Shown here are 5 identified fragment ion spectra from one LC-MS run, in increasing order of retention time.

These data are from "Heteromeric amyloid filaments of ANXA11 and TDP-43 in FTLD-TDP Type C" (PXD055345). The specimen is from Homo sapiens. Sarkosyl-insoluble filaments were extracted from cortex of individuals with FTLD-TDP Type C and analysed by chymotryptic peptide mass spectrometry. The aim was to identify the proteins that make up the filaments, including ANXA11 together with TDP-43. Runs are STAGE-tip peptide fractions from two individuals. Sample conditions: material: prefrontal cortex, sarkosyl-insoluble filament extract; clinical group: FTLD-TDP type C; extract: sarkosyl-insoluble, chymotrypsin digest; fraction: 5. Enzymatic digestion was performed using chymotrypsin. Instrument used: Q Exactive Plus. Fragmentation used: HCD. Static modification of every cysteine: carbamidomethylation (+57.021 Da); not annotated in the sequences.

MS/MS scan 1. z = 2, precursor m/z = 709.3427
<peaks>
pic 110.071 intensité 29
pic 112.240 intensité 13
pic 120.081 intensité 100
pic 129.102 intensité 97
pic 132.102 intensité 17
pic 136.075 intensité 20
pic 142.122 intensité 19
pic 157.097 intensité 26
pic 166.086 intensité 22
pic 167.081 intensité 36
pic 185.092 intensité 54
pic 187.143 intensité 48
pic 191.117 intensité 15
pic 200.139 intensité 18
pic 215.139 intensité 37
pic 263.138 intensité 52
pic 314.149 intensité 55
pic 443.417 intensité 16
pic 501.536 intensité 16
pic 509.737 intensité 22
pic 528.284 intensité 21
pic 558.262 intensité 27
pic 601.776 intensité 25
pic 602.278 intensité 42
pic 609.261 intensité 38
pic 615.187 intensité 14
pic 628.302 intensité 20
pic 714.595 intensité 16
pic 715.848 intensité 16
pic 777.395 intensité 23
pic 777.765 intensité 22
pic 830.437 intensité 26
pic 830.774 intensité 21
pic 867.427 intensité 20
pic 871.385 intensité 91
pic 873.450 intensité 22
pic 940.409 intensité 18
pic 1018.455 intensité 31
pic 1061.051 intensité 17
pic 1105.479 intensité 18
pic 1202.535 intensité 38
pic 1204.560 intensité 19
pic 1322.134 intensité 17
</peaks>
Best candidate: ITPSFPTDGTHPF at M+1 (99%)
Matched intensity: 58%; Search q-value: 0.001; Stretches of unproven order: I1-T2, P6-D8, G9-H11
Marked peaks:
<peaks>
pic 110.071 intensité 29 [imm H]
pic 112.240 intensité 13 [unassigned]
pic 120.081 intensité 100 [imm F]
pic 129.102 intensité 97 [unassigned]
pic 132.102 intensité 17 [unassigned]
pic 136.075 intensité 20 [unassigned]
pic 142.122 intensité 19 [unassigned]
pic 157.097 intensité 26 [PS-CO internal]
pic 166.086 intensité 22 [y_1]
pic 167.081 intensité 36 [PS-H2O internal]
pic 185.092 intensité 54 [PS internal]
pic 187.143 intensité 48 [a_2]
pic 191.117 intensité 15 [unassigned]
pic 200.139 intensité 18 [unassigned]
pic 215.139 intensité 37 [b_2]
pic 263.138 intensité 52 [y_2]
pic 314.149 intensité 55 [unassigned]
pic 443.417 intensité 16 [unassigned]
pic 501.536 intensité 16 [unassigned]
pic 509.737 intensité 22 [y_9²⁺]
pic 528.284 intensité 21 [b_5-H2O]
pic 558.262 intensité 27 [y_5]
pic 601.776 intensité 25 [y_11²⁺]
pic 602.278 intensité 42 [y_11²⁺ isotope]
pic 609.261 intensité 38 [PTDGTH internal]
pic 615.187 intensité 14 [unassigned]
pic 628.302 intensité 20 [unassigned]
pic 714.595 intensité 16 [unassigned]
pic 715.848 intensité 16 [unassigned]
pic 777.395 intensité 23 [unassigned]
pic 777.765 intensité 22 [unassigned]
pic 830.437 intensité 26 [unassigned]
pic 830.774 intensité 21 [unassigned]
pic 867.427 intensité 20 [unassigned]
pic 871.385 intensité 91 [y_8]
pic 873.450 intensité 22 [unassigned]
pic 940.409 intensité 18 [unassigned]
pic 1018.455 intensité 31 [y_9]
pic 1061.051 intensité 17 [unassigned]
pic 1105.479 intensité 18 [y_10]
pic 1202.535 intensité 38 [y_11]
pic 1204.560 intensité 19 [unassigned]
pic 1322.134 intensité 17 [unassigned]
</peaks>

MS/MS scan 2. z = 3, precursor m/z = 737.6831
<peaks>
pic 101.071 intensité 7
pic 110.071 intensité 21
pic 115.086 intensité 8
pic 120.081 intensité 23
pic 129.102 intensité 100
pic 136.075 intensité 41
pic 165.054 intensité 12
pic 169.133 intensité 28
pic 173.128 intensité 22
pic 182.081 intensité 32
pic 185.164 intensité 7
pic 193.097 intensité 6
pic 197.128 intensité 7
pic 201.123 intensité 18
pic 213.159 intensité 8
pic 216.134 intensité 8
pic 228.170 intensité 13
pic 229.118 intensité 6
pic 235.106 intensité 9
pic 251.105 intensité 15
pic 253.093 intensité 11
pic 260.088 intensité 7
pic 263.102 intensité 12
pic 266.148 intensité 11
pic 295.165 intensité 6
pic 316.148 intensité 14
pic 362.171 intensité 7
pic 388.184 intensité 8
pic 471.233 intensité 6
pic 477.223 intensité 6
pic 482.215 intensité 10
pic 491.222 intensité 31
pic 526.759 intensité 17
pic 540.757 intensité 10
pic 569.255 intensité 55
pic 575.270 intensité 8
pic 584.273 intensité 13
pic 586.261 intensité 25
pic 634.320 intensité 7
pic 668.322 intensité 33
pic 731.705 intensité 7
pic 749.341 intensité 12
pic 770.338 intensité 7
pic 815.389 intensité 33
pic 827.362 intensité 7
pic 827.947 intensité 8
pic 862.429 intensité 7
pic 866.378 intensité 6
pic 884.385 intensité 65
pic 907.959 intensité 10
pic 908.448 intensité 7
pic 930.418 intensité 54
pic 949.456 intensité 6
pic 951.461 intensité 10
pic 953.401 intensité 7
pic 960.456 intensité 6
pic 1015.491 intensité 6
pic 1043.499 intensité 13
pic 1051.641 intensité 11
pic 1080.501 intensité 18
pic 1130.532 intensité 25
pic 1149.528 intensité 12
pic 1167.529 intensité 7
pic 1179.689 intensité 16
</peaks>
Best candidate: GYIHDPSGGPVSLDFVKSGDY at M+1 (99%)
Matched intensity: 69%; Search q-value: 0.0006; Stretches of unproven order: G1-H4, P6-S7, K17-D20
Marked peaks:
<peaks>
pic 101.071 intensité 7 [unassigned]
pic 110.071 intensité 21 [imm H]
pic 115.086 intensité 8 [unassigned]
pic 120.081 intensité 23 [imm F]
pic 129.102 intensité 100 [unassigned]
pic 136.075 intensité 41 [imm Y]
pic 165.054 intensité 12 [unassigned]
pic 169.133 intensité 28 [PV-CO internal]
pic 173.128 intensité 22 [SL-CO internal]
pic 182.081 intensité 32 [y_1]
pic 185.164 intensité 7 [unassigned]
pic 193.097 intensité 6 [a_2]
pic 197.128 intensité 7 [PV internal]
pic 201.123 intensité 18 [SL internal]
pic 213.159 intensité 8 [unassigned]
pic 216.134 intensité 8 [KS internal]
pic 228.170 intensité 13 [VK internal]
pic 229.118 intensité 6 [LD internal]
pic 235.106 intensité 9 [DF-CO internal]
pic 251.105 intensité 15 [unassigned]
pic 253.093 intensité 11 [HD internal]
pic 260.088 intensité 7 [SGD internal]
pic 263.102 intensité 12 [DF internal]
pic 266.148 intensité 11 [unassigned]
pic 295.165 intensité 6 [unassigned]
pic 316.148 intensité 14 [SLD internal]
pic 362.171 intensité 7 [DFV internal]
pic 388.184 intensité 8 [unassigned]
pic 471.233 intensité 6 [b_4]
pic 477.223 intensité 6 [unassigned]
pic 482.215 intensité 10 [b_10-H2O²⁺]
pic 491.222 intensité 31 [b_10²⁺]
pic 526.759 intensité 17 [unassigned]
pic 540.757 intensité 10 [b_11²⁺]
pic 569.255 intensité 55 [y_5]
pic 575.270 intensité 8 [b_12-H2O²⁺]
pic 584.273 intensité 13 [b_12²⁺]
pic 586.261 intensité 25 [b_5]
pic 634.320 intensité 7 [unassigned]
pic 668.322 intensité 33 [y_6]
pic 731.705 intensité 7 [unassigned]
pic 749.341 intensité 12 [unassigned]
pic 770.338 intensité 7 [b_7]
pic 815.389 intensité 33 [y_7]
pic 827.362 intensité 7 [b_8]
pic 827.947 intensité 8 [unassigned]
pic 862.429 intensité 7 [unassigned]
pic 866.378 intensité 6 [b_9-H2O]
pic 884.385 intensité 65 [b_9]
pic 907.959 intensité 10 [unassigned]
pic 908.448 intensité 7 [unassigned]
pic 930.418 intensité 54 [y_8]
pic 949.456 intensité 6 [unassigned]
pic 951.461 intensité 10 [unassigned]
pic 953.401 intensité 7 [unassigned]
pic 960.456 intensité 6 [unassigned]
pic 1015.491 intensité 6 [unassigned]
pic 1043.499 intensité 13 [y_9]
pic 1051.641 intensité 11 [unassigned]
pic 1080.501 intensité 18 [b_11]
pic 1130.532 intensité 25 [y_10]
pic 1149.528 intensité 12 [b_12-H2O]
pic 1167.529 intensité 7 [b_12]
pic 1179.689 intensité 16 [unassigned]
</peaks>

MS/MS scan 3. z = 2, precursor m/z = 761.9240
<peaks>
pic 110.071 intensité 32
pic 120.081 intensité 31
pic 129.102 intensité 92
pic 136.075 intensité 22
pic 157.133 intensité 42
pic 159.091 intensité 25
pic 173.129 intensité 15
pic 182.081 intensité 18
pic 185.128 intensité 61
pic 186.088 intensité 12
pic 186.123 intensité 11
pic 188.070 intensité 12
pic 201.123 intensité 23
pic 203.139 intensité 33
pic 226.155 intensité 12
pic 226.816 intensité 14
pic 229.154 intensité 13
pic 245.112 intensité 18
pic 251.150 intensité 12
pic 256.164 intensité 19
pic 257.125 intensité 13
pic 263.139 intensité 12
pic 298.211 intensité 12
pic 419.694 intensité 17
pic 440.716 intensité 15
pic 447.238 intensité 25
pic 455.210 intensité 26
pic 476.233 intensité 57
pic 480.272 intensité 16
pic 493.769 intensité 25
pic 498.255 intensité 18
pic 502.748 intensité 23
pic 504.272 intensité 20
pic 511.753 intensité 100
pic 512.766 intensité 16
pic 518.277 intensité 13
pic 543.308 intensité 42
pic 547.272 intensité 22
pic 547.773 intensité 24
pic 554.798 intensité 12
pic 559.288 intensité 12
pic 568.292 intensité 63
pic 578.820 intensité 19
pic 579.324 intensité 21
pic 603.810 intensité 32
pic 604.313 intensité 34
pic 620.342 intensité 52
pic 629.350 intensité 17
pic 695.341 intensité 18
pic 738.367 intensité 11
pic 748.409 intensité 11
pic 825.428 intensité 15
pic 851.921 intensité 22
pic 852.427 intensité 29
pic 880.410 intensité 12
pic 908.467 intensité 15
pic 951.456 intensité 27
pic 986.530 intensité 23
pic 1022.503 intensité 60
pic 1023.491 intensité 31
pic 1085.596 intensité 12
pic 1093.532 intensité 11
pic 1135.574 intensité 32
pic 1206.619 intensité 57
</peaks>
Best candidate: IHSGSGGVGQAAIAIAL at M+1 (99%)
Matched intensity: 45%; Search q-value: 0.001; Stretches of unproven order: I1-H2, S3-V8, G9-Q10, A16-L17
Marked peaks:
<peaks>
pic 110.071 intensité 32 [imm H]
pic 120.081 intensité 31 [unassigned]
pic 129.102 intensité 92 [unassigned]
pic 136.075 intensité 22 [unassigned]
pic 157.133 intensité 42 [unassigned]
pic 159.091 intensité 25 [unassigned]
pic 173.129 intensité 15 [unassigned]
pic 182.081 intensité 18 [unassigned]
pic 185.128 intensité 61 [y_2-H2O]
pic 186.088 intensité 12 [unassigned]
pic 186.123 intensité 11 [unassigned]
pic 188.070 intensité 12 [unassigned]
pic 201.123 intensité 23 [unassigned]
pic 203.139 intensité 33 [y_2]
pic 226.155 intensité 12 [unassigned]
pic 226.816 intensité 14 [unassigned]
pic 229.154 intensité 13 [unassigned]
pic 245.112 intensité 18 [unassigned]
pic 251.150 intensité 12 [b_2]
pic 256.164 intensité 19 [AAI internal]
pic 257.125 intensité 13 [GQA internal]
pic 263.139 intensité 12 [unassigned]
pic 298.211 intensité 12 [y_3-H2O]
pic 419.694 intensité 17 [unassigned]
pic 440.716 intensité 15 [b_10²⁺]
pic 447.238 intensité 25 [unassigned]
pic 455.210 intensité 26 [unassigned]
pic 476.233 intensité 57 [b_11²⁺]
pic 480.272 intensité 16 [unassigned]
pic 493.769 intensité 25 [unassigned]
pic 498.255 intensité 18 [unassigned]
pic 502.748 intensité 23 [b_12-H2O²⁺]
pic 504.272 intensité 20 [unassigned]
pic 511.753 intensité 100 [b_12²⁺]
pic 512.766 intensité 16 [unassigned]
pic 518.277 intensité 13 [unassigned]
pic 543.308 intensité 42 [unassigned]
pic 547.272 intensité 22 [unassigned]
pic 547.773 intensité 24 [unassigned]
pic 554.798 intensité 12 [unassigned]
pic 559.288 intensité 12 [b_13-H2O²⁺]
pic 568.292 intensité 63 [b_13²⁺]
pic 578.820 intensité 19 [unassigned]
pic 579.324 intensité 21 [unassigned]
pic 603.810 intensité 32 [b_14²⁺]
pic 604.313 intensité 34 [b_14²⁺ isotope]
pic 620.342 intensité 52 [unassigned]
pic 629.350 intensité 17 [unassigned]
pic 695.341 intensité 18 [b_8]
pic 738.367 intensité 11 [unassigned]
pic 748.409 intensité 11 [unassigned]
pic 825.428 intensité 15 [unassigned]
pic 851.921 intensité 22 [unassigned]
pic 852.427 intensité 29 [a_10]
pic 880.410 intensité 12 [b_10]
pic 908.467 intensité 15 [unassigned]
pic 951.456 intensité 27 [b_11]
pic 986.530 intensité 23 [unassigned]
pic 1022.503 intensité 60 [b_12]
pic 1023.491 intensité 31 [unassigned]
pic 1085.596 intensité 12 [unassigned]
pic 1093.532 intensité 11 [unassigned]
pic 1135.574 intensité 32 [b_13]
pic 1206.619 intensité 57 [b_14]
</peaks>

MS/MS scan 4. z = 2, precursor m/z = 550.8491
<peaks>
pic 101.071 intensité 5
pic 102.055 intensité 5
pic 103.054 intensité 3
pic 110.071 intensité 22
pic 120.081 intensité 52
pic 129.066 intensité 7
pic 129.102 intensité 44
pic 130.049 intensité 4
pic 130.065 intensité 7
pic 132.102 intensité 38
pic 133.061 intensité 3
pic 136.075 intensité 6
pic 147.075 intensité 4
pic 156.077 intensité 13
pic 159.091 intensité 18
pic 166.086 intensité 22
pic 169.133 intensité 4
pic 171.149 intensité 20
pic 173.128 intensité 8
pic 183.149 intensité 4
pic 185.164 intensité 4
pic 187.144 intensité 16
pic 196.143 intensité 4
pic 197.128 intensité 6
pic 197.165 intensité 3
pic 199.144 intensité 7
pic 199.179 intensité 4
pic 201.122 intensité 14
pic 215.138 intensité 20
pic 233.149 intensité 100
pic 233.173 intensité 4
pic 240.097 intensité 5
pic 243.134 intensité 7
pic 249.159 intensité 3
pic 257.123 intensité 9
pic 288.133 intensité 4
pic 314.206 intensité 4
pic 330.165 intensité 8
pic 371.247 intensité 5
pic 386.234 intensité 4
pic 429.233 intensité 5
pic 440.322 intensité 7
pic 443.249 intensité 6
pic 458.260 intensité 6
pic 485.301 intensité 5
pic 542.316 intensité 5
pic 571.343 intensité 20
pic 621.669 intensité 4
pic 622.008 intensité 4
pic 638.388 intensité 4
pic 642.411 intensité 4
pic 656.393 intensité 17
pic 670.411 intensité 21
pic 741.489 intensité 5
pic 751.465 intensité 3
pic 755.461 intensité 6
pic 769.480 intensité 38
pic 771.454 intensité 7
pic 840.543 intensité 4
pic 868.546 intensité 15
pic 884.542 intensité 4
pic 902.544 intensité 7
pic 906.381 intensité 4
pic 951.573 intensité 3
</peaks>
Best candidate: VVKLSEIVTL (99%)
Mass error: -1.5 ppm; Matched intensity: 48%; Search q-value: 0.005; Termini: one end was not made by the enzyme; Stretches of unproven order: K3-L4, S5-E6
Marked peaks:
<peaks>
pic 101.071 intensité 5 [unassigned]
pic 102.055 intensité 5 [imm E]
pic 103.054 intensité 3 [unassigned]
pic 110.071 intensité 22 [unassigned]
pic 120.081 intensité 52 [unassigned]
pic 129.066 intensité 7 [unassigned]
pic 129.102 intensité 44 [unassigned]
pic 130.049 intensité 4 [unassigned]
pic 130.065 intensité 7 [unassigned]
pic 132.102 intensité 38 [y_1]
pic 133.061 intensité 3 [unassigned]
pic 136.075 intensité 6 [unassigned]
pic 147.075 intensité 4 [unassigned]
pic 156.077 intensité 13 [unassigned]
pic 159.091 intensité 18 [unassigned]
pic 166.086 intensité 22 [unassigned]
pic 169.133 intensité 4 [unassigned]
pic 171.149 intensité 20 [a_2]
pic 173.128 intensité 8 [LS-CO internal]
pic 183.149 intensité 4 [unassigned]
pic 185.164 intensité 4 [unassigned]
pic 187.144 intensité 16 [unassigned]
pic 196.143 intensité 4 [unassigned]
pic 197.128 intensité 6 [unassigned]
pic 197.165 intensité 3 [unassigned]
pic 199.144 intensité 7 [b_2]
pic 199.179 intensité 4 [unassigned]
pic 201.122 intensité 14 [LS internal]
pic 215.138 intensité 20 [y_2-H2O]
pic 233.149 intensité 100 [y_2]
pic 233.173 intensité 4 [unassigned]
pic 240.097 intensité 5 [unassigned]
pic 243.134 intensité 7 [EI internal]
pic 249.159 intensité 3 [unassigned]
pic 257.123 intensité 9 [unassigned]
pic 288.133 intensité 4 [unassigned]
pic 314.206 intensité 4 [y_3-H2O]
pic 330.165 intensité 8 [LSE internal]
pic 371.247 intensité 5 [unassigned]
pic 386.234 intensité 4 [unassigned]
pic 429.233 intensité 5 [SEIV internal]
pic 440.322 intensité 7 [b_4]
pic 443.249 intensité 6 [LSEI internal]
pic 458.260 intensité 6 [KLSE internal]
pic 485.301 intensité 5 [b_9²⁺]
pic 542.316 intensité 5 [unassigned]
pic 571.343 intensité 20 [unassigned]
pic 621.669 intensité 4 [unassigned]
pic 622.008 intensité 4 [unassigned]
pic 638.388 intensité 4 [b_6-H2O]
pic 642.411 intensité 4 [unassigned]
pic 656.393 intensité 17 [b_6]
pic 670.411 intensité 21 [unassigned]
pic 741.489 intensité 5 [a_7]
pic 751.465 intensité 3 [b_7-H2O]
pic 755.461 intensité 6 [unassigned]
pic 769.480 intensité 38 [b_7]
pic 771.454 intensité 7 [unassigned]
pic 840.543 intensité 4 [unassigned]
pic 868.546 intensité 15 [b_8]
pic 884.542 intensité 4 [y_8-H2O]
pic 902.544 intensité 7 [unassigned]
pic 906.381 intensité 4 [unassigned]
pic 951.573 intensité 3 [unassigned]
</peaks>

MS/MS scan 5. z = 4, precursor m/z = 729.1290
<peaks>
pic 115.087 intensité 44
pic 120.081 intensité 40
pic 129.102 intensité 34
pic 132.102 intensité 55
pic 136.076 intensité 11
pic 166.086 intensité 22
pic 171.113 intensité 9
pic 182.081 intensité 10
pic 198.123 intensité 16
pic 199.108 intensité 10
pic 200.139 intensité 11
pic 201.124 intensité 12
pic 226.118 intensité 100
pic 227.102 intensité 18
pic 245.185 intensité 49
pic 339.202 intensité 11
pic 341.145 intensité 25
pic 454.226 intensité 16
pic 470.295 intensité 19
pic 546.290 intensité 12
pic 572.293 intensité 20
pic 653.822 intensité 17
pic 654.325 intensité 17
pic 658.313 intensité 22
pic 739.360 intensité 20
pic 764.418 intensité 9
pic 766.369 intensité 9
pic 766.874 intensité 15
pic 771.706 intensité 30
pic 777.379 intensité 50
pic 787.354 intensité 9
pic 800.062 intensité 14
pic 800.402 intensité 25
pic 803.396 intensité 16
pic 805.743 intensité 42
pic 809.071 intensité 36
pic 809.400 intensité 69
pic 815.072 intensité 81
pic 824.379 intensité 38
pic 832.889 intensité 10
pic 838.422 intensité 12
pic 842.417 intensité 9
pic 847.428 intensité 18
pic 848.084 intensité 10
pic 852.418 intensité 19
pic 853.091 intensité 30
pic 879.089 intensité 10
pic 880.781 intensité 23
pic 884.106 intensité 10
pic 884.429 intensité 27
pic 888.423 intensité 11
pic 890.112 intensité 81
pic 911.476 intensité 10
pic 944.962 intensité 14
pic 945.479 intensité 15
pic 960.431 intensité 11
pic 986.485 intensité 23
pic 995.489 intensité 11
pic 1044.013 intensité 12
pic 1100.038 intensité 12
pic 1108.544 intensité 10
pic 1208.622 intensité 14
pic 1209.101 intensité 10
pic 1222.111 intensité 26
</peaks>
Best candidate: SARDLDELSRYPEDKITPENLPQIL at M+1 (98%)
Matched intensity: 57%; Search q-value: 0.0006; Stretches of unproven order: S1-D6, L8-R10, P12-E13
Marked peaks:
<peaks>
pic 115.087 intensité 44 [unassigned]
pic 120.081 intensité 40 [unassigned]
pic 129.102 intensité 34 [unassigned]
pic 132.102 intensité 55 [y_1]
pic 136.076 intensité 11 [imm Y]
pic 166.086 intensité 22 [unassigned]
pic 171.113 intensité 9 [TP-CO internal]
pic 182.081 intensité 10 [unassigned]
pic 198.123 intensité 16 [PQ-CO internal]
pic 199.108 intensité 10 [TP internal]
pic 200.139 intensité 11 [unassigned]
pic 201.124 intensité 12 [LS internal]
pic 226.118 intensité 100 [PQ internal]
pic 227.102 intensité 18 [PE internal]
pic 245.185 intensité 49 [y_2]
pic 339.202 intensité 11 [LPQ internal]
pic 341.145 intensité 25 [PEN internal]
pic 454.226 intensité 16 [PENL internal]
pic 470.295 intensité 19 [y_4]
pic 546.290 intensité 12 [unassigned]
pic 572.293 intensité 20 [b_10²⁺]
pic 653.822 intensité 17 [b_11²⁺]
pic 654.325 intensité 17 [b_11²⁺ isotope]
pic 658.313 intensité 22 [b_6]
pic 739.360 intensité 20 [b_19³⁺]
pic 764.418 intensité 9 [unassigned]
pic 766.369 intensité 9 [unassigned]
pic 766.874 intensité 15 [b_13²⁺]
pic 771.706 intensité 30 [unassigned]
pic 777.379 intensité 50 [b_20³⁺]
pic 787.354 intensité 9 [b_7]
pic 800.062 intensité 14 [unassigned]
pic 800.402 intensité 25 [unassigned]
pic 803.396 intensité 16 [unassigned]
pic 805.743 intensité 42 [unassigned]
pic 809.071 intensité 36 [unassigned]
pic 809.400 intensité 69 [unassigned]
pic 815.072 intensité 81 [b_21³⁺]
pic 824.379 intensité 38 [b_14²⁺]
pic 832.889 intensité 10 [unassigned]
pic 838.422 intensité 12 [unassigned]
pic 842.417 intensité 9 [unassigned]
pic 847.428 intensité 18 [b_22³⁺]
pic 848.084 intensité 10 [unassigned]
pic 852.418 intensité 19 [unassigned]
pic 853.091 intensité 30 [unassigned]
pic 879.089 intensité 10 [unassigned]
pic 880.781 intensité 23 [unassigned]
pic 884.106 intensité 10 [unassigned]
pic 884.429 intensité 27 [unassigned]
pic 888.423 intensité 11 [b_15²⁺]
pic 890.112 intensité 81 [b_23³⁺]
pic 911.476 intensité 10 [unassigned]
pic 944.962 intensité 14 [b_16²⁺]
pic 945.479 intensité 15 [unassigned]
pic 960.431 intensité 11 [unassigned]
pic 986.485 intensité 23 [b_17-H2O²⁺]
pic 995.489 intensité 11 [b_17²⁺]
pic 1044.013 intensité 12 [b_18²⁺]
pic 1100.038 intensité 12 [b_19-NH3²⁺]
pic 1108.544 intensité 10 [b_19²⁺]
pic 1208.622 intensité 14 [unassigned]
pic 1209.101 intensité 10 [unassigned]
pic 1222.111 intensité 26 [b_21²⁺]
</peaks>